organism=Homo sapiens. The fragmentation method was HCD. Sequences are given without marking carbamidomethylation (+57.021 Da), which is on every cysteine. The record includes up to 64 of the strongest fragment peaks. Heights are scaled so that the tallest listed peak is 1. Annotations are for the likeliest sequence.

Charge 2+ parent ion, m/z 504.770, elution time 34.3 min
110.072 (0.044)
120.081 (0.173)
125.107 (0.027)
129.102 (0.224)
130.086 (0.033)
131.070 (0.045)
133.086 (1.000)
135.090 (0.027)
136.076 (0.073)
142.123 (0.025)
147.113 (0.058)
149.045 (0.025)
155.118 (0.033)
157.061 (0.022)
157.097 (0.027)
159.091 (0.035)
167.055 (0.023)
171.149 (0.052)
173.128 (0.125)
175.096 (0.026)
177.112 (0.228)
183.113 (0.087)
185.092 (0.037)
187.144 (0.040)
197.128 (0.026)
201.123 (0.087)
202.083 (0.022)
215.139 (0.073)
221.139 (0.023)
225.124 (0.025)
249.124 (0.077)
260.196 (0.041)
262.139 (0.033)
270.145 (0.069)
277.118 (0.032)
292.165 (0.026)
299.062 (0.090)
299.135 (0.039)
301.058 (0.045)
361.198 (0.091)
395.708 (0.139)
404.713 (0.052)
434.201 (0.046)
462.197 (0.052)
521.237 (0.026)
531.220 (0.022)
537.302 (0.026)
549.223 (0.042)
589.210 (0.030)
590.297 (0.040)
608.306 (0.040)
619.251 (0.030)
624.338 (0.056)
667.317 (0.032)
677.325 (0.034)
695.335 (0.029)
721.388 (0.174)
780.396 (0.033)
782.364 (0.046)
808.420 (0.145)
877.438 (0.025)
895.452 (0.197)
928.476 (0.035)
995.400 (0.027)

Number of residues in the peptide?
9 residues.

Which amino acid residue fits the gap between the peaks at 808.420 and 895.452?
The residue matching the gap of 87.032 is serine (S), residue mass 87.032.

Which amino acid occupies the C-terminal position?
Leucine or isoleucine, L/I.

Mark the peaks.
[(260.196, "y2 +KL"), (537.302, "y4 +NY"), (624.338, "y5 +S"), (721.388, "y6 +P"), (361.198, "y6++"), (808.420, "y7 +S"), (404.713, "y7++"), (895.452, "y8 +S"), (201.123, "b2 +LS"), (877.438, "b8"), (395.708, "y7-H2O++"), (183.113, "b2-H2O"), (270.145, "b3-H2O"), (173.128, "a2"), (299.135, "PSN internal"), (462.197, "PSNY internal"), (590.297, "PSNYK internal"), (136.076, "Imm-Y")]

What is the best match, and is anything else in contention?
LSSPSNYKL (90%)

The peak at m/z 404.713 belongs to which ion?
That peak, m/z 404.713, is y7++: the last 7 residues (SPSNYKL), charge 2+.

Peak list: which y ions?
y2, y4, y5, y6, y7 and y8.